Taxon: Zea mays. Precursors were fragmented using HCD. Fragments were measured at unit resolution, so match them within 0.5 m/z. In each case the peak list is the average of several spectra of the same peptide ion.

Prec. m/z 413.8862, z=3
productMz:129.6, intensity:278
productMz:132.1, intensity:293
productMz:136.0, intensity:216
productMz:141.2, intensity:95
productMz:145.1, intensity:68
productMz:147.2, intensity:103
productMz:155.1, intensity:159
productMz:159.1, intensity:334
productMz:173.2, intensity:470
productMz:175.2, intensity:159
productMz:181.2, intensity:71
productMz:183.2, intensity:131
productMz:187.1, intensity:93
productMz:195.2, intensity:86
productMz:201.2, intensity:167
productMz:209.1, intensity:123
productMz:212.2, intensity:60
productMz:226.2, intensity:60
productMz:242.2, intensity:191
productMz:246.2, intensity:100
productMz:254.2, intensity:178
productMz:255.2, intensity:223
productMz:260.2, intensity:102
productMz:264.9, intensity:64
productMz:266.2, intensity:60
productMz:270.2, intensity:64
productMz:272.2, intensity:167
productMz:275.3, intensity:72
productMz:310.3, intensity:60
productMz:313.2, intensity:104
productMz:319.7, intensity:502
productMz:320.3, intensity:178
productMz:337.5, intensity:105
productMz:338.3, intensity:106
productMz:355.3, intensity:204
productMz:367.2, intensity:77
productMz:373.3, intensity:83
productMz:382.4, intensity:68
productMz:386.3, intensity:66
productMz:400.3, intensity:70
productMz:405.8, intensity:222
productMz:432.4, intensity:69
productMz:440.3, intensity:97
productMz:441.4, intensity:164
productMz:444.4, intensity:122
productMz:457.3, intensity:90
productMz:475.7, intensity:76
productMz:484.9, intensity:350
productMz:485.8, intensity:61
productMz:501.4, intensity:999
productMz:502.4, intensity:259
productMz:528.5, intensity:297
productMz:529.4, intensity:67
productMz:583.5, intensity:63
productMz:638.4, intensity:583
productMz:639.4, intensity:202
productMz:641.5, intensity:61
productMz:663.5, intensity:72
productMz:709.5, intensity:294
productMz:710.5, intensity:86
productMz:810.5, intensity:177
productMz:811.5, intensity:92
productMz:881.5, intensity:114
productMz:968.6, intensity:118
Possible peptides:
1) ASLSATAHGATPR (0.99)
Modified residues: none
Formula: C51H86N18O18
Monoisotopic mass: 1238.6367 Da
Peak identities:
* 141.2 = b2-H2O
* 159.1 = b2
* 175.2 = y1
* 187.1 = y3^2+
* 254.2 = b3-H2O or y2-H2O
* 255.2 = y2-NH3 or b3-NH3
* 266.2 = b6^2+
* 272.2 = b3 or y2
* 319.7 = y6^2+
* 355.3 = y7^2+ or y3-H2O
* 373.3 = y3
* 405.8 = y8^2+
* 432.4 = y9-H2O^2+
* 441.4 = y9^2+
* 444.4 = y4
* 484.9 = y10^2+ or b11^2+
* 501.4 = y5
* 502.4 = y5 iso1
* 638.4 = y6
* 639.4 = y6 iso1
* 709.5 = y7
* 710.5 = y7 iso1
* 810.5 = y8
* 811.5 = y8 iso1
* 881.5 = y9
* 968.6 = y10 or b11